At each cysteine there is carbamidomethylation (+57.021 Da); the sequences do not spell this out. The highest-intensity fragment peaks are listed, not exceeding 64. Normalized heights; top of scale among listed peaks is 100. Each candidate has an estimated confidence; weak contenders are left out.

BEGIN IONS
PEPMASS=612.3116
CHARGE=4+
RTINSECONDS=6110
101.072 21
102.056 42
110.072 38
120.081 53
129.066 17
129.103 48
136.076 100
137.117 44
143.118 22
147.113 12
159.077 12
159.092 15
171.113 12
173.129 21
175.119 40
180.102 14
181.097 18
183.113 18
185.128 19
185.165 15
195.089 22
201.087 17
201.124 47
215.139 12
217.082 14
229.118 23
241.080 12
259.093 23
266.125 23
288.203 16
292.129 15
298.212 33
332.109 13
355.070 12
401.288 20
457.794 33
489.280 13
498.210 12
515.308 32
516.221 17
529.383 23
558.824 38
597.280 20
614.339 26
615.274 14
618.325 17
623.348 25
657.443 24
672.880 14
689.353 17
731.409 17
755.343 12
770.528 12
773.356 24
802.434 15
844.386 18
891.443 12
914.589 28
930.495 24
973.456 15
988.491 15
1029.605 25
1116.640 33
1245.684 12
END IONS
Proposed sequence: GHAYSVTGAEEVESN[+0.9840]GSLQKLIR (0.99)
Molecular formula: C104H168N30O38; Calculated monoisotopic mass: 2445.2136 Da; Mass error: +1.5 ppm; Explained intensity: 64%; From protein: Calpain-2 catalytic subunit (CAPN2, P17655)
Explained peaks:
101.07 → Imm-Q
102.06 → Imm-E
110.07 → Imm-H
129.07 → int GA
136.08 → Imm-Y
159.08 → int TG
173.13 → int VT-CO
175.12 → y1
183.11 → int VT-H2O
195.09 → b2
201.09 → int AE
201.12 → int VT
217.08 → int ES
229.12 → int EV
241.08 → int EE-H2O
259.09 → int EE
266.13 → b3
288.20 → y2
332.11 → int ESN[+0.9840]
401.29 → y3
457.79 → y8++
498.21 → b5-H2O
515.31 → y9++
516.22 → b5
529.38 → y4
558.82 → y10++
597.28 → b6-H2O
614.34 → y11-H2O++
623.35 → y11++
657.44 → y5
672.88 → y12++
755.34 → b8-H2O
770.53 → y6
773.36 → b8
914.59 → y8
1029.61 → y9
1116.64 → y10
1245.68 → y11

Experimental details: Source species: Homo sapiens. Recorded for this sample: material: breast tumour tissue (FFPE) spiked with super-SILAC mix. The proteins had been digested by trypsin. Fragmentation was done with HCD.